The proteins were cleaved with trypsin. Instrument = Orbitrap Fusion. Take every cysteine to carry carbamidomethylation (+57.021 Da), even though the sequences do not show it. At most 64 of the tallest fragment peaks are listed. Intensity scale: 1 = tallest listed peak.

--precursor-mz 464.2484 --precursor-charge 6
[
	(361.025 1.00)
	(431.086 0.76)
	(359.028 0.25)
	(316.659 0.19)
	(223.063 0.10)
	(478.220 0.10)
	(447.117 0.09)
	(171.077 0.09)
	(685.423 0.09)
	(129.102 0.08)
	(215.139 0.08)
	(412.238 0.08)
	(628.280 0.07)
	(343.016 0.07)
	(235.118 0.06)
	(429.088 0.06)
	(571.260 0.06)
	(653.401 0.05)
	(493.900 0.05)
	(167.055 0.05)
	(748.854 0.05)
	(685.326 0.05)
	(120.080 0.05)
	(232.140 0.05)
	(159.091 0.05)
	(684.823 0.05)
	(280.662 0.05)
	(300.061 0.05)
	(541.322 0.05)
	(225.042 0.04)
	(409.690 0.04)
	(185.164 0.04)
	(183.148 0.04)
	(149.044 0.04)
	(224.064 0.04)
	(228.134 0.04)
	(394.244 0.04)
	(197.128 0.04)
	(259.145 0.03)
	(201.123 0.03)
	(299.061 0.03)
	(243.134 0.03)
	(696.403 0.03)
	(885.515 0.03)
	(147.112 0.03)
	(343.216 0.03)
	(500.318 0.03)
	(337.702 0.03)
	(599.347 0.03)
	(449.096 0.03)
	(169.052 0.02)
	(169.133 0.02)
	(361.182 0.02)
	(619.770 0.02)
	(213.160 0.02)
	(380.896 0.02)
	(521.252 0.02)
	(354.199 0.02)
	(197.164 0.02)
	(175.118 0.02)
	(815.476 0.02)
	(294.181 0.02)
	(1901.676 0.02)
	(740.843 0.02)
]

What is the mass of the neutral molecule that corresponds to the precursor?
2779.447 Da, from (m/z − 1.00728) × 6.

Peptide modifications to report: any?
No, there is none to report.

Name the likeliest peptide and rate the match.
KLEPHEKPLLVQLNWHADDREGR (almost certain)

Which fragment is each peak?
y5^2 (316.659); y8^2 (478.220); y10^2 (628.280); y9^2 (571.260); y12^2 (748.854); y11^2 M+1 (685.326); y2 (232.140); Imm-W (159.091); y11^2 (684.823); y7^2 (409.690); y4^2 (259.145); y3 (361.182); y10-17^2 (619.770); b3-17 (354.199); y1 (175.118)